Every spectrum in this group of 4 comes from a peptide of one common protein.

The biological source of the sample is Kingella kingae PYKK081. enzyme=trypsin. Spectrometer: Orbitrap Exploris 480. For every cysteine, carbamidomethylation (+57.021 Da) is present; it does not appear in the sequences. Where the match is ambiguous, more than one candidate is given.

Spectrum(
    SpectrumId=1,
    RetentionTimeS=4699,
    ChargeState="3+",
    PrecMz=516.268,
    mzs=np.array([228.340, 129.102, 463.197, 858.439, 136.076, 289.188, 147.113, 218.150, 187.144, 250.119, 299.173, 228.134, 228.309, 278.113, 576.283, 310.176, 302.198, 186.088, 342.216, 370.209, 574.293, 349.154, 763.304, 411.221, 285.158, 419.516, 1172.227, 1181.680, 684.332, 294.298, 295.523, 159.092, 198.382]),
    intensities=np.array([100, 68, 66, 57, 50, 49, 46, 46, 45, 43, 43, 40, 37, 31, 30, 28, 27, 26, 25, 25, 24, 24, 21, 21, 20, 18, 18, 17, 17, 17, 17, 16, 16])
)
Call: NYANILGVQYTYK, very strong, 99%
Marked peaks:
147.113,y_1 +K
310.176,y_2 +Y
411.221,y_3 +T
574.293,y_4 +Y
858.439,y_7 +GVQ
278.113,b_2 +NY
349.154,b_3 +A
463.197,b_4 +N
576.283,b_5 +I
129.102,y_1-H2O
684.332,y_5-H2O
250.119,a_2
285.158,internal GVQ
299.173,internal ANI
136.076,immonium Y

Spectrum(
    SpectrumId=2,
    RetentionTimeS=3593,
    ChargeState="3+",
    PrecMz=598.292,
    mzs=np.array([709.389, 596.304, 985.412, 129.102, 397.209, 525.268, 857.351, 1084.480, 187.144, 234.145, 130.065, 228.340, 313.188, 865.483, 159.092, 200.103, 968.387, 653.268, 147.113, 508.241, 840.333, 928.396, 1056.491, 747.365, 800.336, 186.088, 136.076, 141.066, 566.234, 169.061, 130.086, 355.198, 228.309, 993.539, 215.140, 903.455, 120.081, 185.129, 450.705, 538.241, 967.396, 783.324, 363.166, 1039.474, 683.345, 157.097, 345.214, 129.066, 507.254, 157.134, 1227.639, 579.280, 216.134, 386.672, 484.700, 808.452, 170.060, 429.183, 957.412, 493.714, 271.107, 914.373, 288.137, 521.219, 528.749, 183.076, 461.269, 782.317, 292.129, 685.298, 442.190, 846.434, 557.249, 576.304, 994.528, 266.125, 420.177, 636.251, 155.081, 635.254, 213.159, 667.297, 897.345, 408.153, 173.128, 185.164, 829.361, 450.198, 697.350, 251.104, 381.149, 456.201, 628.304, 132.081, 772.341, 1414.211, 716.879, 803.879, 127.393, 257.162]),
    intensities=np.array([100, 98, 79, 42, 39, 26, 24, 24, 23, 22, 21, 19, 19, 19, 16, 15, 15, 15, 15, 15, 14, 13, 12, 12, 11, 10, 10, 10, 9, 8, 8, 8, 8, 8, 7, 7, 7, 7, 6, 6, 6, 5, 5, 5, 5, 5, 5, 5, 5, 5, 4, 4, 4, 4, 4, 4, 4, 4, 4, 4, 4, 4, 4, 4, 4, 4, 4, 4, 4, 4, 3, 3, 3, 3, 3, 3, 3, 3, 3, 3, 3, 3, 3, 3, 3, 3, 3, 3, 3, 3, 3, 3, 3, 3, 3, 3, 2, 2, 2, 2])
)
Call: ANDQHSFGAGVIAQYSK, very strong, 99%
Marked peaks:
147.113,y_1 +K
234.145,y_2 +S
397.209,y_3 +Y
525.268,y_4 +Q
596.304,y_5 +A
709.389,y_6 +I
355.198,y_6²⁺
808.452,y_7 +V
865.483,y_8 +G
993.539,y_10 +GA
1227.639,y_12 +SF
186.088,b_2 +AN
566.234,b_5 +DQH
653.268,b_6 +S
800.336,b_7 +F
857.351,b_8 +G
429.183,b_8²⁺
928.396,b_9 +A
985.412,b_10 +G
1084.480,b_11 +V
129.102,y_1-H2O
130.086,y_1-NH3
216.134,y_2-H2O
507.254,y_4-H2O
508.241,y_4-NH3
579.280,y_5-NH3
169.061,b_2-NH3
635.254,b_6-H2O
782.317,b_7-H2O
840.333,b_8-NH3
420.177,b_8-H2O²⁺
967.396,b_10-H2O
968.387,b_10-NH3
484.700,b_10-NH3²⁺
538.241,a_5
772.341,a_7
829.361,a_8
1056.491,a_11
129.066,internal GA
157.097,internal GV
157.134,internal IA-CO
185.129,internal IA
185.164,internal VI-CO
200.103,internal AQ
213.159,internal VI
251.104,internal YS
266.125,internal QH
292.129,internal QY
313.188,internal IAQ
363.166,internal AQY
381.149,internal DQH
450.198,internal AQYS
120.081,immonium F
136.076,immonium Y

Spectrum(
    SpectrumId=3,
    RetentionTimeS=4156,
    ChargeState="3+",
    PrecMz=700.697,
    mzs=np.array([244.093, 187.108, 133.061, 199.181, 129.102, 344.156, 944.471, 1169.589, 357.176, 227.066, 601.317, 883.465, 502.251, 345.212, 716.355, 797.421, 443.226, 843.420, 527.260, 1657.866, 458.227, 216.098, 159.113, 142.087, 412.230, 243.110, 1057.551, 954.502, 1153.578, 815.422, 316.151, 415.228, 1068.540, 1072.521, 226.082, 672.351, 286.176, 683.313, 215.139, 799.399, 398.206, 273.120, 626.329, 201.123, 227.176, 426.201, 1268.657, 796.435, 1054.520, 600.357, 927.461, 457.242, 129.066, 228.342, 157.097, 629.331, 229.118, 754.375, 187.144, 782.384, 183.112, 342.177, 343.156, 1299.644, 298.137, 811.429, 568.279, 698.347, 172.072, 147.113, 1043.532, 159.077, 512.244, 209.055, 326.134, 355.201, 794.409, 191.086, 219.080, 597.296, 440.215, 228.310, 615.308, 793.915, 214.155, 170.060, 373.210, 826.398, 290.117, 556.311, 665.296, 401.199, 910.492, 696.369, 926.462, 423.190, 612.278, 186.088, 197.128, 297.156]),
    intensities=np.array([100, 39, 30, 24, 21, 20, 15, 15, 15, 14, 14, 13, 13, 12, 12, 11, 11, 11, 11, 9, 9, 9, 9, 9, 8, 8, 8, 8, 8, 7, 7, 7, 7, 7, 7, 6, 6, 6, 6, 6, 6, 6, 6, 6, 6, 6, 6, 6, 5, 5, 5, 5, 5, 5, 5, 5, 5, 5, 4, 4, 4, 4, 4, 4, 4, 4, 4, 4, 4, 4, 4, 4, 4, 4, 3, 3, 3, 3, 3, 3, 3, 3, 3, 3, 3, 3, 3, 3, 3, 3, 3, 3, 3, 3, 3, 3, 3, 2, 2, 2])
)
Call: LISMATSGAVTNASGLVDGHAK, very strong, 99%
Marked peaks:
147.113,y_1 +K
412.230,y_4 +GHA
527.260,y_5 +D
626.329,y_6 +V
796.435,y_8 +GL
883.465,y_9 +S
954.502,y_10 +A
1068.540,y_11 +N
1169.589,y_12 +T
1268.657,y_13 +V
227.176,b_2 +LI
129.102,y_1-H2O
201.123,y_2-NH3
199.181,a_2

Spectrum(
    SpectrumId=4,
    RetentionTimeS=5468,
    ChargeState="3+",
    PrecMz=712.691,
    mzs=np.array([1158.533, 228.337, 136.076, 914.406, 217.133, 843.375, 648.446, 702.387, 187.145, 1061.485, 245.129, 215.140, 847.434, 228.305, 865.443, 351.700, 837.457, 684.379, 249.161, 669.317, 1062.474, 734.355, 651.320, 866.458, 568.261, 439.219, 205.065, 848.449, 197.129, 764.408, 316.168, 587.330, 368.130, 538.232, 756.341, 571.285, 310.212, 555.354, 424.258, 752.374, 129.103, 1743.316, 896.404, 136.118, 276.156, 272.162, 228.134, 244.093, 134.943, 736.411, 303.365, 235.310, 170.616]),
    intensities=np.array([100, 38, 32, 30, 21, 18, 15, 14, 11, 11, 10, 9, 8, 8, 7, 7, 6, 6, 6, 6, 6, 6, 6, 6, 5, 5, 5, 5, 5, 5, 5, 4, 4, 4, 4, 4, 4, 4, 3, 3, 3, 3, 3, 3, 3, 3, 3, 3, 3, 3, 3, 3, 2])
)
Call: ITLGLGM(+15.99)YIPFASSTEYEK, very strong, 99%
Marked peaks:
276.156,y_2 +EK
439.219,y_3 +Y
568.261,y_4 +E
669.317,y_5 +T
756.341,y_6 +S
843.375,y_7 +S
914.406,y_8 +A
1061.485,y_9 +F
1158.533,y_10 +P
215.140,b_2 +IT
555.354,b_6
702.387,b_7 +M(+15.99)
865.443,b_8 +Y
129.103,y_1-H2O
896.404,y_8-H2O
197.129,b_2-H2O
310.212,b_3-H2O
684.379,b_7-H2O
847.434,b_8-H2O
187.145,a_2
837.457,a_8
205.065,internal GM(+15.99)
217.133,internal PF-CO
228.134,internal GLG
245.129,internal PF
272.162,internal TLG
316.168,internal PFA
368.130,internal GM(+15.99)Y
136.076,immonium Y

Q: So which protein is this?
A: Outer membrane protein NMB0088 (NCTC10529_00074, A0AAX2J1U1).

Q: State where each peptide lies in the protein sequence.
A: ITLGLGMYIPFASSTEYEK (122-140), ANDQHSFGAGVIAQYSK (166-182), LISMATSGAVTNASGLVDGHAK (200-221), NYANILGVQYTYK (454-466).

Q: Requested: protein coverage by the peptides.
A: 71 of 467 residues covered (15%).